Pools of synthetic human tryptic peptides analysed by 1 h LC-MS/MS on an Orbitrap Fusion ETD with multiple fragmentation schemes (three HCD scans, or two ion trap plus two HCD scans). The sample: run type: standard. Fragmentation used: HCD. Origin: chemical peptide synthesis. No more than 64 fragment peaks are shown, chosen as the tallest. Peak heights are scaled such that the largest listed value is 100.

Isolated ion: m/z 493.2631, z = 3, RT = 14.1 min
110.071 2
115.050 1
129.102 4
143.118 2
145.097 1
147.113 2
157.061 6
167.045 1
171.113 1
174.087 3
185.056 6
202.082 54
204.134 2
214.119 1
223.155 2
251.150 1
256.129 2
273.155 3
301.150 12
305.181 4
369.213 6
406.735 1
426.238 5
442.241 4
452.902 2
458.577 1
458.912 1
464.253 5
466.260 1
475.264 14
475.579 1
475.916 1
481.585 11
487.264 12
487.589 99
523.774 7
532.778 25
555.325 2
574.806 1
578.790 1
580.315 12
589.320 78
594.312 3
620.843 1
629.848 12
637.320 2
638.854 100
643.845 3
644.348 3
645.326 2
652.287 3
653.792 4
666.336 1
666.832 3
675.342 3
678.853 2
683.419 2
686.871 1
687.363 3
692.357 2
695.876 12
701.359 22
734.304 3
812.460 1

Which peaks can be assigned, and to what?
mz,ion
147.113,y1
204.134,y2
305.181,y3
442.241,y4
555.325,y5
683.419,y6
812.460,y7
406.735,y7^2
475.264,y8^2
532.778,y9^2
589.320,y10^2
638.854,y11^2
426.238,y11^3
695.876,y12^2
464.253,y12^3
202.082,b2
301.150,b3
666.336,b12^2
129.102,y1-H2O
466.260,y8-H2O^2
523.774,y9-H2O^2
580.315,y10-H2O^2
629.848,y11-H2O^2
686.871,y12-H2O^2
687.363,y12-NH3^2
185.056,b2-NH3
578.790,b10-NH3^2
174.087,a2
273.155,a3
487.264,parent-H2O^3
487.589,parent-NH3^3
214.119,int. NV
223.155,int. IH-CO
251.150,int. IH
110.071,imm H

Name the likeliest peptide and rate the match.
SNVIDHEKIHTGK (prob. 0.99)